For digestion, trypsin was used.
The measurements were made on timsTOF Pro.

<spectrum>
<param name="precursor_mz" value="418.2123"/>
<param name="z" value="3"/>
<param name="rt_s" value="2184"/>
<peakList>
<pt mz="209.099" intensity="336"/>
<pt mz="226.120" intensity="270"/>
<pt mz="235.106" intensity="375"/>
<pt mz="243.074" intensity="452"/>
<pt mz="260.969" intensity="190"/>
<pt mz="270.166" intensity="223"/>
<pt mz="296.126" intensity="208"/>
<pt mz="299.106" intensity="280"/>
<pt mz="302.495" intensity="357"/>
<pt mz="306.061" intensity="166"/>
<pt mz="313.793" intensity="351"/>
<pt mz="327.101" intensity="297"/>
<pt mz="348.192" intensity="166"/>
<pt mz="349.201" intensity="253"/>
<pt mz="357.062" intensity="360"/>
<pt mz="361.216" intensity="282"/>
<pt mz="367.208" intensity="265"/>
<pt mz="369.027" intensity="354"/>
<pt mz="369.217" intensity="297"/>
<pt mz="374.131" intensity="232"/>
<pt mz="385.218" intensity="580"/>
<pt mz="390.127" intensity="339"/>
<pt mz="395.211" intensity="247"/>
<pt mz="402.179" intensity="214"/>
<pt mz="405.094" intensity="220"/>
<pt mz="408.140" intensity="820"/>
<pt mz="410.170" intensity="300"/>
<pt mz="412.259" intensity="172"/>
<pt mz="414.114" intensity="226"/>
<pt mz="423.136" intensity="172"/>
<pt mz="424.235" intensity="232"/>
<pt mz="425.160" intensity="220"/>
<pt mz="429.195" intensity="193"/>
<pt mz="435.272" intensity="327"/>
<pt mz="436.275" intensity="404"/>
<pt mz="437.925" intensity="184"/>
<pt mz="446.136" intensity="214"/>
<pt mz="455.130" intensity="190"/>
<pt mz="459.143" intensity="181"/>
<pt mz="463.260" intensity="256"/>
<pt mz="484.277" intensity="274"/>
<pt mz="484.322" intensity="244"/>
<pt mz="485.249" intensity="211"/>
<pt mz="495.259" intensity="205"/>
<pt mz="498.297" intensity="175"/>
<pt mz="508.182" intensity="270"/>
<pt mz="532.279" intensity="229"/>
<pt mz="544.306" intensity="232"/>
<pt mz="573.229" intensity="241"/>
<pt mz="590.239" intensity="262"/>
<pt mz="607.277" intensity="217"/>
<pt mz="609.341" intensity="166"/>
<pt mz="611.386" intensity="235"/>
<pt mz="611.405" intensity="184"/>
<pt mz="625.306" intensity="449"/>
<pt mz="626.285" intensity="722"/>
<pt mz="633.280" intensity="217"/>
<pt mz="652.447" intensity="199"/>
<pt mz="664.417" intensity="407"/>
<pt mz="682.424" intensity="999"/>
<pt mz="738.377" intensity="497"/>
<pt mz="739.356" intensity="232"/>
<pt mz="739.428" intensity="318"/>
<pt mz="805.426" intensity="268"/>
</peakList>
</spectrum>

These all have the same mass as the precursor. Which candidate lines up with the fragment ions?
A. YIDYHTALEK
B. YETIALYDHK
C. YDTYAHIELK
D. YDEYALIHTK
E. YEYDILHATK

Option: D; peptide: YDEYALIHTK. b and y ions matched: 0 for A, 0 for B, 0 for C, 5 for D and 1 for E.

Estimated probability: 99%
Peak identities: 348.192 int. YAL; 367.208 y3-H2O; 385.218 y3; 390.127 b3-H2O; 408.140 b3; 435.272 int. ALIH; 498.297 y4; 611.386 y5; 664.417 y6-H2O; 682.424 y6